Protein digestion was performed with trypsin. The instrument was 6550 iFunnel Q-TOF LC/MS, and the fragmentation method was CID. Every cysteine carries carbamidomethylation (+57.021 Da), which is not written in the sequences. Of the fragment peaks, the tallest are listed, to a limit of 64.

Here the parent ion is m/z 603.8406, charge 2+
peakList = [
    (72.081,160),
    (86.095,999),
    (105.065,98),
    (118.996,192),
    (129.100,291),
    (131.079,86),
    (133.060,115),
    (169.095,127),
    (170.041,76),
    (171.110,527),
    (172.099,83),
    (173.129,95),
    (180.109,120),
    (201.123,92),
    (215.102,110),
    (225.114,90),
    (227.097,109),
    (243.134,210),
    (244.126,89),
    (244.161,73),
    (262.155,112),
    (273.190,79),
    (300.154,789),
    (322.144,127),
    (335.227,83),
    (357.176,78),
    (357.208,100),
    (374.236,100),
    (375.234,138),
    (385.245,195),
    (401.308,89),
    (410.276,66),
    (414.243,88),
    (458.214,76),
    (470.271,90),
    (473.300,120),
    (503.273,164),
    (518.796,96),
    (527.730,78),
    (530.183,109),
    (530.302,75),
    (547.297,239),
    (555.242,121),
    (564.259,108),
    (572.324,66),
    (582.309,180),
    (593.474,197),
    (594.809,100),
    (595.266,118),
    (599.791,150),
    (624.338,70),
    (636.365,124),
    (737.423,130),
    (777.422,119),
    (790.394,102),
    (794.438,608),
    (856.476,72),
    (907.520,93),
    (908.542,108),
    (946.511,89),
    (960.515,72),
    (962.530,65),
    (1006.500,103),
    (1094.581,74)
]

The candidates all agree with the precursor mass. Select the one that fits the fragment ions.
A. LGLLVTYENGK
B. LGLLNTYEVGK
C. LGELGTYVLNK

Option C: LGELGTYVLNK.

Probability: 99%
Identified fragments: 374.236 = y3, 473.300 = y4, 636.365 = y5, 737.423 = y6, 794.438 = y7, 907.520 = y8, 518.796 = y9^2, 547.297 = y10^2, 171.110 = b2, 300.154 = b3, 946.511 = b9, 129.100 = y1-H2O, 244.126 = y2-NH3, 357.208 = y3-NH3, 777.422 = y7-NH3, 243.134 = internal-EL, 357.176 = internal-GELG, 72.081 = V immonium, 86.095 = L/I immonium